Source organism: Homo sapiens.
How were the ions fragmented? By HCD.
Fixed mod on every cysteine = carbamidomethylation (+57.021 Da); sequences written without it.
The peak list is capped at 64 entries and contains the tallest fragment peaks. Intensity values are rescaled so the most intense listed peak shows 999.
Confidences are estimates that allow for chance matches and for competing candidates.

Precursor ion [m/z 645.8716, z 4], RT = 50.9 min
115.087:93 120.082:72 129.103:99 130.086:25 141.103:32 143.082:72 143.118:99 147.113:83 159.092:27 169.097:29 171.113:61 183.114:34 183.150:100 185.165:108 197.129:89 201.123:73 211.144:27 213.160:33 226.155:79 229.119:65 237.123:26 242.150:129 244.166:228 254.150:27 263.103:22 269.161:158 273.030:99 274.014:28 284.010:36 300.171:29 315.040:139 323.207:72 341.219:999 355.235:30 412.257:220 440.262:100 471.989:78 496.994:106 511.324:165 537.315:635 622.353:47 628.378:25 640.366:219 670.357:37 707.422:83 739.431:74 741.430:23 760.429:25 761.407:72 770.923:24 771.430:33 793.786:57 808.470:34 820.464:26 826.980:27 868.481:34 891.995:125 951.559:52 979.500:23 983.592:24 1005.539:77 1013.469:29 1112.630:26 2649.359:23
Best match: KAAVLWEVKKPFSIEDVEVAPPK, 0.90
Mods: none
Calculated monoisotopic mass: 2579.4363 Da
Error: +8.1 ppm
Protein match: All-trans-retinol dehydrogenase [NAD(+)] ADH1B (ADH1B, P00325)
Taxon: Homo sapiens
Precursor neutral mass: 2579.457 Da
Stretches of unproven order: K1-E7, V8-D16
Labelled peaks: 115.087 is internal-AA-CO, 120.082 is imm(F), 129.103 is y1-H2O, 130.086 is y1-NH3, 141.103 is internal-AP-CO, 143.082 is internal-AA, 147.113 is y1, 159.092 is imm(W), 169.097 is internal-AP, 171.113 is y3(2+), 183.114 is b2-NH3, 185.165 is internal-VL-CO, 201.123 is internal-SI, 213.160 is internal-VL, 226.155 is y2-H2O, 229.119 is internal-EV, 242.150 is internal-AAV, 244.166 is y2, 254.150 is b3-NH3, 300.171 is internal-LW, 323.207 is y3-H2O, 341.219 is y3, 355.235 is internal-AAVL, 412.257 is y4, 440.262 is b8-H2O(2+), 511.324 is y5, 622.353 is y6-H2O, 640.366 is y6, 739.431 is y7, 891.995 is y16(2+)